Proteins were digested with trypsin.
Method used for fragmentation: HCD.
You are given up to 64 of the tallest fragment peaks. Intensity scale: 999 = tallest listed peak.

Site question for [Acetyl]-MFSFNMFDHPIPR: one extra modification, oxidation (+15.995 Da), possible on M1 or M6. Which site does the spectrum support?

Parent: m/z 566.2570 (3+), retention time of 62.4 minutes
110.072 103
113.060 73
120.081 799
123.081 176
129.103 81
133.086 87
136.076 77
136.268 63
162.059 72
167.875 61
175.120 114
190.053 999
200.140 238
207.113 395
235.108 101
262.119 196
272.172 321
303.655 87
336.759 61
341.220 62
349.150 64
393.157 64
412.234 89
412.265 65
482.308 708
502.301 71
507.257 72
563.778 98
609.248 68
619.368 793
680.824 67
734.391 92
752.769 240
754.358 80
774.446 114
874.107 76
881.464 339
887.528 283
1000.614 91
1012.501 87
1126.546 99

Putting the modification on M1 matches b1 at 190.053, y9++ at 563.778 and y9 at 1126.546; putting it on M6 does not. Modified at M1: [Acetyl]-M[Oxidation]FSFNMFDHPIPR.

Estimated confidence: firm
Annotated peaks:
imm(H) 110.072
imm(F) 120.081
a1 162.059
y1 175.120
b1 190.053
internal FS-CO 207.113
internal FS 235.108
internal FN 262.119
y2 272.172
internal SFN 349.150
internal FNM 393.157
y4 482.308
y9++ 563.778
y5 619.368
y11++ 680.824
y6 734.391
y12++ 754.358
y7 881.464
y8 1012.501
y9 1126.546